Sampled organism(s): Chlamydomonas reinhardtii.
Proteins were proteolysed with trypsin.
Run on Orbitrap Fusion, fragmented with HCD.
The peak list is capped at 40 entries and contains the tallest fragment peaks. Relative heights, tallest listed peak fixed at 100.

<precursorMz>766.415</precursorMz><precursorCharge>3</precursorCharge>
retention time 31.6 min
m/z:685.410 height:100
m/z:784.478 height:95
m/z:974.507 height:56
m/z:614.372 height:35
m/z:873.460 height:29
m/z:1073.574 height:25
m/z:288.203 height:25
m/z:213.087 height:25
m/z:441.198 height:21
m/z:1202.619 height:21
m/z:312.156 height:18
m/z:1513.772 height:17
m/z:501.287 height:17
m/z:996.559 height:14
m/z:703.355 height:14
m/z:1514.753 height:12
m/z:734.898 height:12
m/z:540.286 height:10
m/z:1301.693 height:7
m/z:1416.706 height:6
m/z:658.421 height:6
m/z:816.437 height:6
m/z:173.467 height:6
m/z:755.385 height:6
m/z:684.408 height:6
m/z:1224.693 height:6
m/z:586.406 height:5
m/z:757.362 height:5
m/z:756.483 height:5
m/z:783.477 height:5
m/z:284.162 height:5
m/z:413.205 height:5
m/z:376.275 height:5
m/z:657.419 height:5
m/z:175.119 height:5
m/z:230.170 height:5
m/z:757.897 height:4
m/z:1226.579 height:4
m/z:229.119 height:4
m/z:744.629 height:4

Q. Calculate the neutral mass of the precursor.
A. In daltons, 2296.223, from (m/z − 1.00728) × 3.

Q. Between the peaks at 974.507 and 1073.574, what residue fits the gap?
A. A residue mass of 99.068, that of valine (V), matches the observed gap of 99.067.

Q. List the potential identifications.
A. [TMT6plex]-AAELAVPDVEVTGLYHDLR [high, 99%]

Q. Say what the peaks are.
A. 685.410 b5, 784.478 b6, 974.507 y8, 614.372 b4, 873.460 y7, 1073.574 y9, 288.203 y2, 213.087 int(PD), 441.198 int(PDVE), 1202.619 y10, 312.156 int(VPD), 1513.772 y13, 501.287 b3, 996.559 b8, 703.355 y5, 540.286 y4, 1301.693 y11, 1416.706 y12, 816.437 y6, 756.483 a6, 657.419 a5, 175.119 y1, 230.170 tag ion, 229.119 int(VE)

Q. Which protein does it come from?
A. alpha-mannosidase (CHLRE_10g437950v5, A0A2K3DAA6), residues 203 to 221.

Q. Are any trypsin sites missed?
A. The peptide contains none.

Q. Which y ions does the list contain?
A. y1, y2, y4, y5, y6, y7, y8, y9, y10, y11, y12 and y13.